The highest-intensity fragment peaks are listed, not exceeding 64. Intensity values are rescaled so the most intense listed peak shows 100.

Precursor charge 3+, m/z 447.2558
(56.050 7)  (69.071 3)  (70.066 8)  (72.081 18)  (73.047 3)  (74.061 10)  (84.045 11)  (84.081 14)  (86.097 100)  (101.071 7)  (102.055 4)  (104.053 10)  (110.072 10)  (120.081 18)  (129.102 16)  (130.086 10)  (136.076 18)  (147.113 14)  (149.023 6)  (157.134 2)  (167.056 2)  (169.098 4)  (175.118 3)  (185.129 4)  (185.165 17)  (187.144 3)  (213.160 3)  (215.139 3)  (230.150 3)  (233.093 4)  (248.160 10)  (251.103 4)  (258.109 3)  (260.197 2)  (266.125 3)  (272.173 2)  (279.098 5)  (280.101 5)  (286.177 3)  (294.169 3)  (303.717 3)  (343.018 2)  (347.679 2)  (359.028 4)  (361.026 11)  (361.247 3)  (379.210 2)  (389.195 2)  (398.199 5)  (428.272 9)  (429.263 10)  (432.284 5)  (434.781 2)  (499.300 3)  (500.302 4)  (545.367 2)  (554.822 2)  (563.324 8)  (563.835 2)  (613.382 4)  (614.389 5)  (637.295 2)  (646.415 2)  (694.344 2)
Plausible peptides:
1) HRPTAMTIALTK (confidence 99%)
Modified residues: none | Bonds covered: 7 of 11 | Source protein: Pyruvate kinase (FTRO_0020520, A0A3F3GXP2) | Residues: 391-402 | Species: Fructobacillus tropaeoli | Observed mass: 1338.746 Da | Order not fixed by the main ion series: H1-R2, P3-M6
Peak identities:
m/z 70.066: imm P
m/z 74.061: y1²⁺
m/z 84.081: imm K-NH3
m/z 86.097: imm L/I
m/z 104.053: imm M
m/z 110.072: imm H
m/z 129.102: y1-H2O
m/z 130.086: y1-NH3
m/z 147.113: y1
m/z 157.134: int IA-CO
m/z 185.129: int IA
m/z 187.144: int TI-CO
m/z 215.139: int TI
m/z 230.150: y2-H2O
m/z 248.160: y2
m/z 286.177: int TIA
m/z 294.169: b2
m/z 347.679: b6²⁺
m/z 361.247: y3
m/z 389.195: b7-H2O²⁺
m/z 398.199: b7²⁺
m/z 432.284: y4
m/z 545.367: y5
m/z 646.415: y6
m/z 694.344: b6

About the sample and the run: Organism: Fructobacillus tropaeoli. The sample: strain: CRL 2034; material: cell-free extract; medium: MRSf; time: 24 h growth; extract: size-exclusion chromatography selenium peak fraction, trypsin digest. The digest was prepared with trypsin. The measurements used Q Exactive HF as the mass spectrometer and HCD for fragmentation.